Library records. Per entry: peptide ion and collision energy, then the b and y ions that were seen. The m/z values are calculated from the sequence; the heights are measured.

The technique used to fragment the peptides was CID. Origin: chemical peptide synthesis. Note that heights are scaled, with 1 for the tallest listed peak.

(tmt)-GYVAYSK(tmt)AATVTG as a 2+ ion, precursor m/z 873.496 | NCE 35
287.192   0.03 (b1)
450.255   0.13 (b2)
549.323   0.16 (b3)
599.337   0.22 (y10(2+))
614.361   0.25 (b7(2+))
620.361   0.15 (b4)
649.879   0.20 (b8(2+))
685.398   0.77 (b9(2+))
730.403   0.02 (y12(2+))
735.922   1.00 (b10(2+))
783.424   0.13 (b5)
785.456   0.74 (b11(2+))
835.980   0.52 (b12(2+))
963.567   0.10 (y8)
1126.631   0.09 (y9)
1197.668   0.12 (y10)
1227.714   0.02 (b7)
1296.736   0.07 (y11)
1298.751   0.03 (b8)
1369.788   0.02 (b9)
1459.799   0.01 (y12)

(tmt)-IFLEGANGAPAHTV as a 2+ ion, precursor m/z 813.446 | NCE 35
343.254   0.03 (b1)
356.193   0.05 (y3)
419.214   0.01 (y9(2+))
427.230   0.01 (y4)
490.323   0.06 (b2)
524.283   0.30 (y5)
595.320   0.01 (y6)
603.407   0.08 (b3)
652.341   0.03 (y7)
704.383   0.57 (b12(2+))
732.449   0.31 (b4)
754.907   0.58 (b13(2+))
766.384   0.05 (y8)
789.471   0.03 (b5)
860.508   0.08 (b6)
894.443   0.05 (y10)
974.551   0.09 (b7)
1023.485   0.03 (y11)
1031.572   0.12 (b8)
1102.609   1.00 (b9)
1136.569   0.02 (y12)
1199.662   0.01 (b10)
1270.699   0.29 (b11)
1283.638   0.06 (y13)

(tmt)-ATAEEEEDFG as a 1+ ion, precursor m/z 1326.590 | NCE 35
402.255   0.09 (b2)
473.292   0.12 (b3)
602.335   0.38 (b4)
731.377   0.47 (b5)
854.305   0.03 (y7)
860.420   0.43 (b6)
925.342   0.03 (y8)
989.462   0.34 (b7)
1104.489   1.00 (b8)
1251.558   0.09 (b9)

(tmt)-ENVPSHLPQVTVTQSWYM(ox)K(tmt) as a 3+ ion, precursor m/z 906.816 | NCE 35
343.691   0.02 (y3(2+))
359.213   0.02 (b1)
376.276   0.15 (y1)
447.238   0.25 (b6(2+))
473.256   0.06 (b2)
503.780   0.21 (b7(2+))
523.311   0.19 (y2)
544.276   0.06 (y6(2+))
552.306   0.01 (b8(2+))
572.324   0.21 (b3)
594.800   0.04 (y7(2+))
616.335   0.18 (b9(2+))
644.334   0.02 (y8(2+))
665.869   0.38 (b10(2+))
669.377   0.02 (b4)
686.374   0.31 (y3)
694.858   0.08 (y9(2+))
716.393   0.10 (b11(2+))
744.392   0.05 (y10(2+))
756.409   0.06 (b5)
765.927   0.26 (b12(2+))
808.421   0.12 (y11(2+))
816.451   0.10 (b13(2+))
856.948   0.67 (y12(2+))
872.454   0.34 (y4)
880.481   0.30 (b14(2+))
893.468   0.21 (b6)
923.997   0.29 (b15(2+))
959.486   0.43 (y5)
982.019   0.02 (y14(2+))
1006.552   1.00 (b7)
1017.036   0.18 (b16(2+))
1074.062   0.08 (y16(2+))
1087.544   0.19 (y6)
1098.568   0.27 (b17(2+))
1123.596   0.02 (y17(2+))
1172.086   0.18 (b18(2+))
1180.617   0.02 (y18(2+))
1188.592   0.54 (y7)
1231.663   0.02 (b9)
1287.661   0.09 (y8)
1330.732   0.02 (b10)
1388.708   0.21 (y9)
1487.777   0.05 (y10)
1712.888   0.10 (y12)

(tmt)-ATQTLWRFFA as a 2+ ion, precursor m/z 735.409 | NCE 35
237.123   0.03 (y2)
301.207   0.23 (b1)
363.690   0.01 (y5(2+))
384.192   0.03 (y3)
402.255   0.12 (b2)
420.232   0.01 (y6(2+))
530.314   0.33 (b3)
534.785   0.03 (y8(2+))
540.293   0.12 (y4)
543.817   1.00 (b7(2+))
617.351   0.39 (b8(2+))
631.361   0.32 (b4)
726.372   0.20 (y5)
744.445   0.53 (b5)
839.456   0.08 (y6)
930.525   0.16 (b6)
940.504   0.11 (y7)
1068.562   0.06 (y8)
1086.626   0.01 (b7)
1169.610   0.11 (y9)

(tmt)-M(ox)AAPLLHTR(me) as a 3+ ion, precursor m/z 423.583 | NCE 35
189.135   0.16 (y1)
214.124   0.23 (y3(2+))
270.666   0.21 (y4(2+))
290.182   0.22 (y2)
327.208   0.02 (y5(2+))
375.735   1.00 (y6(2+))
377.206   0.15 (b1)
411.253   0.14 (y7(2+))
427.241   0.08 (y3)
448.243   0.48 (b2)
490.283   0.14 (b7(2+))
519.280   0.88 (b3)
540.325   0.65 (y4)
540.807   0.18 (b8(2+))
653.409   0.11 (y5)
729.417   0.48 (b5)
750.462   0.46 (y6)
842.501   0.14 (b6)

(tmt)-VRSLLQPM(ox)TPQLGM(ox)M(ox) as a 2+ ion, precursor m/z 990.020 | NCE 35
483.194   0.01 (y4)
485.340   0.01 (b2)
685.456   0.02 (b4)
708.305   0.06 (y6)
748.926   0.03 (b11(2+))
798.540   0.08 (b5)
805.469   0.06 (b12(2+))
809.353   0.02 (y7)
825.904   0.09 (y14(2+))
833.979   0.04 (b13(2+))
907.497   0.07 (b14(2+))
926.598   1.00 (b6)
1053.441   0.10 (y9)
1170.687   0.02 (b8)
1271.734   0.07 (b9)
1496.846   0.01 (b11)
1609.930   0.01 (b12)

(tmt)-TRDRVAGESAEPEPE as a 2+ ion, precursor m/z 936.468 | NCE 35
471.209   0.05 (y4)
487.319   0.03 (b2)
493.291   0.02 (b7(2+))
557.812   0.07 (b8(2+))
601.328   0.04 (b9(2+))
602.346   0.20 (b3)
636.847   0.08 (b10(2+))
671.288   0.04 (y6)
693.313   0.09 (y13(2+))
701.368   0.67 (b11(2+))
749.894   0.08 (b12(2+))
758.320   0.05 (y7)
771.363   0.02 (y14(2+))
814.416   1.00 (b13(2+))
857.515   0.05 (b5)
862.942   0.06 (b14(2+))
887.363   0.03 (y8)
985.574   0.02 (b7)
1114.490   0.05 (y11)
1270.591   0.26 (y12)
1272.686   0.02 (b10)
1385.618   0.07 (y13)
1401.728   0.03 (b11)

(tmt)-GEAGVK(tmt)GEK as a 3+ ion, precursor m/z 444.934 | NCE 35
147.113   0.05 (y1)
276.155   0.02 (y2)
287.192   0.03 (b1)
333.177   0.10 (y3)
345.721   0.46 (y4(2+))
395.255   0.09 (y5(2+))
416.234   0.37 (b2)
423.766   0.37 (y6(2+))
459.285   0.25 (y7(2+))
487.271   0.21 (b3)
500.813   0.59 (b6(2+))
523.806   0.01 (y8(2+))
529.324   0.41 (b7(2+))
544.293   0.51 (b4)
593.845   1.00 (b8(2+))
643.361   0.92 (b5)
690.435   0.14 (y4)

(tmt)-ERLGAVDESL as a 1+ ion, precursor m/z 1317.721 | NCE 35
515.314   0.02 (b2)
756.457   0.02 (b5)
855.525   0.04 (b6)
959.516   0.14 (y9)
970.552   1.00 (b7)
1099.594   0.11 (b8)
1186.627   0.04 (b9)

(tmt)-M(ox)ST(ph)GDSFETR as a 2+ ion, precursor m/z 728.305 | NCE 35
276.167   0.27 (y2)
377.206   0.05 (b1)
377.672   0.02 (y6(2+))
405.209   0.04 (y3)
406.183   0.01 (y7(2+))
464.238   0.03 (b2)
540.206   0.08 (y9(2+))
552.278   0.07 (y4)
639.310   1.00 (y5)
645.252   0.09 (b3)
702.273   0.07 (b4)
754.337   0.10 (y6)
811.358   0.81 (y7)
817.300   0.45 (b5)
904.332   0.03 (b6)
992.372   0.01 (y8)
1079.404   0.04 (y9)
1180.443   0.15 (b8)
1281.491   0.01 (b9)

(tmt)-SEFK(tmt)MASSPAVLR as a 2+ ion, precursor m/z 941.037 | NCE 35
288.203   0.03 (y2)
317.202   0.04 (b1)
446.245   0.22 (b2)
458.309   0.02 (y4)
555.361   0.21 (y5)
576.828   0.10 (b6(2+))
593.313   0.10 (b3)
620.344   0.13 (b7(2+))
642.393   0.20 (y6)
644.884   0.09 (y10(2+))
663.860   0.24 (b8(2+))
712.386   0.06 (b9(2+))
718.418   0.67 (y11(2+))
729.425   0.33 (y7)
747.905   1.00 (b10(2+))
782.940   0.19 (y12(2+))
797.439   0.66 (b11(2+))
800.462   0.31 (y8)
853.981   0.59 (b12(2+))
931.503   0.69 (y9)
950.571   0.24 (b4)
1081.612   0.25 (b5)
1152.649   0.33 (b6)
1239.681   0.21 (b7)
1288.761   0.22 (y10)
1326.713   0.17 (b8)
1423.766   0.01 (b9)
1435.829   0.20 (y11)
1494.803   0.07 (b10)
1564.872   0.09 (y12)
1593.871   0.16 (b11)
1706.955   0.34 (b12)

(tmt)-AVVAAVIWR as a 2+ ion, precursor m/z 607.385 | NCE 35
175.119   0.17 (y1)
287.179   0.05 (y4(2+))
301.207   0.62 (b1)
322.698   0.01 (y5(2+))
358.216   0.04 (y6(2+))
361.198   0.09 (y2)
400.276   0.55 (b2)
407.750   0.06 (y7(2+))
457.285   0.20 (y8(2+))
474.282   0.08 (y3)
499.344   0.39 (b3)
570.381   0.40 (b4)
573.351   0.09 (y4)
641.418   0.62 (b5)
644.388   0.15 (y5)
715.425   0.53 (y6)
740.487   0.89 (b6)
814.493   1.00 (y7)
853.571   0.81 (b7)
913.562   0.51 (y8)
1039.650   0.23 (b8)

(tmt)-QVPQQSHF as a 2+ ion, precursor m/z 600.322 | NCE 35
259.622   0.01 (y4(2+))
303.145   0.31 (y2)
358.229   0.19 (b1)
372.177   0.05 (y6(2+))
390.177   0.17 (y3)
421.711   0.01 (y7(2+))
457.297   0.73 (b2)
518.236   1.00 (y4)
554.350   0.08 (b3)
682.409   0.22 (b4)
743.347   0.45 (y6)
810.467   0.56 (b5)
842.416   0.09 (y7)
897.499   0.86 (b6)
1034.558   0.01 (b7)